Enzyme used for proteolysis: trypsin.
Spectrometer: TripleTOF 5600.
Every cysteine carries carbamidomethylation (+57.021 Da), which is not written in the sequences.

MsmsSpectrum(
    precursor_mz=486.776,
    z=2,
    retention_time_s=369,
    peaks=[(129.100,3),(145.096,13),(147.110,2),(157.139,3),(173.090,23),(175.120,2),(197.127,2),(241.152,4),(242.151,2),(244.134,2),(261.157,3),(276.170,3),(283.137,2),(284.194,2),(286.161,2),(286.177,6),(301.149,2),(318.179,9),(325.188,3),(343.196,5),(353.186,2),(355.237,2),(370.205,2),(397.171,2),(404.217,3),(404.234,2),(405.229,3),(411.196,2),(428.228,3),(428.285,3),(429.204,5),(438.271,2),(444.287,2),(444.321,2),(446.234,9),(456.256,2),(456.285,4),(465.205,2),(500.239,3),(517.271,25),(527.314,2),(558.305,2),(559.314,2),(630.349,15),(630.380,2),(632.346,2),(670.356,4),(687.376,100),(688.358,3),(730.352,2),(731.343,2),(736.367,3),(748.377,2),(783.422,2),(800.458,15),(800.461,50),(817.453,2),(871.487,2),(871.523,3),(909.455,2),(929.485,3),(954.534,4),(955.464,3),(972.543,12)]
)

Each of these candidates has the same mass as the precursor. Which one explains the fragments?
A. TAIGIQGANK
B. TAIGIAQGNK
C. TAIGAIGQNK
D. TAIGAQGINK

Best fit: B

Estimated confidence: firm
Marked peaks:
y1-H2O	129.100
a2	145.096
y1	147.110
b2	173.090
AIG internal	242.151
y2	261.157
IGI internal	284.194
b3	286.177
y3-NH3	301.149
y3	318.179
b4-H2O	325.188
b4	343.196
GIAQ internal	370.205
a5	428.285
y4-NH3	429.204
b5-H2O	438.271
y4	446.234
b5	456.285
y5-NH3	500.239
y5	517.271
b6	527.314
y6	630.349
y7-NH3	670.356
y7	687.376
y8-NH3	783.422
y8	800.461
y9	871.487
precursor	972.543